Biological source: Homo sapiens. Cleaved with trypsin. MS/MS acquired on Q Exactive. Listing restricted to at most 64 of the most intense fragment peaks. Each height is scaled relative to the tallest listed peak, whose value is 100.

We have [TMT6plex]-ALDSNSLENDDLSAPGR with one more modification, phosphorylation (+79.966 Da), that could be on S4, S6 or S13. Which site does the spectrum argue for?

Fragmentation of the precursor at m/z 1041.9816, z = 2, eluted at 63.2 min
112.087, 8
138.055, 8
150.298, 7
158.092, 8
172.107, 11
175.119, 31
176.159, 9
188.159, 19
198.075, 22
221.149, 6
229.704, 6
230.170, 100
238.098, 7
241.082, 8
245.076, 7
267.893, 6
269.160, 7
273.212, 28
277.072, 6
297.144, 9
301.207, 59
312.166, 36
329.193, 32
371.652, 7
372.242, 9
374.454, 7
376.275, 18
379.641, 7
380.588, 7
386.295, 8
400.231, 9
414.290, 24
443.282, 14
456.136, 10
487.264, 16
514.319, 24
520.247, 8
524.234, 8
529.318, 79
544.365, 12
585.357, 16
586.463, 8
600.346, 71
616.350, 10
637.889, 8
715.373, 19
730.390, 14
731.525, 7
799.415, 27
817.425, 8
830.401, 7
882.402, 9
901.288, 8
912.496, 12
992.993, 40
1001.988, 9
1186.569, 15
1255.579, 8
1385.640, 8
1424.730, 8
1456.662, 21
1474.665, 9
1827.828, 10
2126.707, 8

The modification is on S6: [TMT6plex]-ALDSNS[Phospho]LENDDLSAPGR. Modification at S6 explains b4+ at 616.350 and b5+ at 730.390; modification at S4 does not. S6 accounts for y5+ at 487.264, y6+ at 600.346 and y7+ at 715.373, which S13 cannot do.

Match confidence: 99%
Fragment matches: 112.087 = imm R-NH3 | 158.092 = y1-NH3+ | 175.119 = y1+ | 230.170 = intact tag | 273.212 = a1+ | 301.207 = b1+ | 312.166 = y3-NH3+ | 329.193 = y3+ | 386.295 = a2+ | 400.231 = y4+ | 414.290 = b2+ | 487.264 = y5+ | 529.318 = b3+ | 600.346 = y6+ | 616.350 = b4+ | 715.373 = y7+ | 730.390 = b5+ | 799.415 = b6-H3PO4+ | 830.401 = y8+ | 912.496 = b7-H3PO4+ | 992.993 = p-H3PO4++ | 1186.569 = y11+ | 1385.640 = b11-H3PO4+ | 1456.662 = y14-H3PO4+